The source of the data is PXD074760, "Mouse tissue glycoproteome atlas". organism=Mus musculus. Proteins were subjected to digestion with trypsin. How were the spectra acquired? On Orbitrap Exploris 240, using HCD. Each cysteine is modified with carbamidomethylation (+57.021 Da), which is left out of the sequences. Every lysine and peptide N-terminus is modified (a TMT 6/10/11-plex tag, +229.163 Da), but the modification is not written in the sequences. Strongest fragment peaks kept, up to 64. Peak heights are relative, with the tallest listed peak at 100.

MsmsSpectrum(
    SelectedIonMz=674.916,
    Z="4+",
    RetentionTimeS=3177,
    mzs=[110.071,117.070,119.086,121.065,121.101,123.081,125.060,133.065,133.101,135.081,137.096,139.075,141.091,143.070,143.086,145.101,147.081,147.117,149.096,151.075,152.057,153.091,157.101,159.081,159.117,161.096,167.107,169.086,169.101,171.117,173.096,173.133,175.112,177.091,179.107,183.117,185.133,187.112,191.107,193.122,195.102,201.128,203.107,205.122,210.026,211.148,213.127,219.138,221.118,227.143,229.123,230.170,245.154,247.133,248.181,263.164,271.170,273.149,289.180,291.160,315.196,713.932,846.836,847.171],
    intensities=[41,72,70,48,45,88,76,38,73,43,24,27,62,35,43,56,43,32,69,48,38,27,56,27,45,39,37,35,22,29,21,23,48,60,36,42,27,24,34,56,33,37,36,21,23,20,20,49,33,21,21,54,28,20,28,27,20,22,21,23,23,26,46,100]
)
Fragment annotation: 713.93 (y8(2+)), 230.17 (tag ion)
Best hit: AVVKLEGDNKMVTTFK
Certainty: 60%